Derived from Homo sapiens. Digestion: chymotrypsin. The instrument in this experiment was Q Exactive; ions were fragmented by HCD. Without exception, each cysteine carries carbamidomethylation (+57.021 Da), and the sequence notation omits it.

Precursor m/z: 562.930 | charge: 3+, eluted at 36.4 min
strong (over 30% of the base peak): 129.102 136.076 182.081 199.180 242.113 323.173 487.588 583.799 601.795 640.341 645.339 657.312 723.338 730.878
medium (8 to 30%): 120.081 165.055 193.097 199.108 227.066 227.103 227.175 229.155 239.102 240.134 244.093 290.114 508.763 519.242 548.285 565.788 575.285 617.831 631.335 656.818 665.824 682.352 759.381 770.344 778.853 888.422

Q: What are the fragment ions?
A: y(4) (548.285); y(5) (645.339); y(5)^2 (323.173); y(6) (759.381); y(7) (888.422); y(8)^2 (508.763); y(10)^2 (601.795); y(11)^2 (665.824); y(12)^2 (723.338); b(2) (242.113); y(11)-H2O^2 (656.818); y(11)-NH3^2 (657.312); y(13)-NH3^2 (778.853)

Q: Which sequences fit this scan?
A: [Acetyl]-AQDQGEKENPMREL 0.99

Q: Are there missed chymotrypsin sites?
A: Missed sites: 0.

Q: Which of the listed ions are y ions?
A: y4, y5, y6, y7, y8, y10, y11 and y12.

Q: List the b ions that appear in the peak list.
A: b2.